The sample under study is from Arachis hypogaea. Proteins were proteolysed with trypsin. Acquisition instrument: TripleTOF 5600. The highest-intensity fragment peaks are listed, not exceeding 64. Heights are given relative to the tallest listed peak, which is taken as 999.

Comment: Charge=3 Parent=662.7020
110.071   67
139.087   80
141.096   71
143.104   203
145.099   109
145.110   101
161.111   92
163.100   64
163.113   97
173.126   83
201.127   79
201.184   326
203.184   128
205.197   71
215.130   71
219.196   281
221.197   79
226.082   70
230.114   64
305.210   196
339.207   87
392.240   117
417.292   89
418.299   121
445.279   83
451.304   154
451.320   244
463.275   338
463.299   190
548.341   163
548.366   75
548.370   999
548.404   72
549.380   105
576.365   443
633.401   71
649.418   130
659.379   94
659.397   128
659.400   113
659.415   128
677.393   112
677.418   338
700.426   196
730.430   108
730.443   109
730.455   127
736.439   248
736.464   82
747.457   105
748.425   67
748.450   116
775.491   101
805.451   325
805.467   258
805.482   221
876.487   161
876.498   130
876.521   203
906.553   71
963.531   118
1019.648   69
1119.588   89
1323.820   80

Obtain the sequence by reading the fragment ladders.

Given a precursor m/z of 662.7020 and a charge of 3+, the neutral mass equals 1985.084 Da.

y ladder (C-terminus first), start = water + proton (19.018):
y1 451.320: +432.302 = K(+304.21)
y2 548.370: +97.050 = P
y3 649.418: +101.048 = T
y4 736.439: +87.021 = S
Whole peptide (MH+) minus the last y ion: 1249.65 = unidentified residues

b ions, from the N-terminus, starting at a proton (1.007):
b1 392.240: +391.233 = S with the terminal +304.21
b2 463.275: +71.035 = A
b3 576.365: +113.090 = L/I
b4 677.418: +101.053 = T
b5 748.450: +71.032 = A
b6 805.467: +57.017 = G
b7 876.498: +71.031 = A
b8 963.531: +87.033 = S

Joining the ladders at b 963.531 and y 736.439: 287.13 = tentatively M + R, or T + W, order unknown

Combined: (+304.21)-SALTAGAS[gap 287.13]STPK(+304.21). These steps give only the mass of each gap. Any L could be I.

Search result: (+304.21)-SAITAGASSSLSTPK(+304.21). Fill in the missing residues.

287.13 Da is SSL, whose residues add up to 287.148.
The whole peptide comes to 1985.125 Da, against 1985.084 measured.

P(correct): 99%
What each peak is:
548.370,y2
576.365,b3
463.275,b2
677.418,b4
805.467,b6
736.439,y4
451.320,y1
305.210,whole tag
876.498,b7
649.418,y3
963.531,b8
392.240,b1
748.450,b5
659.400,b4-H2O
730.443,b5-H2O
1119.588,b10-H2O
445.279,b2-H2O
230.114,internal TAG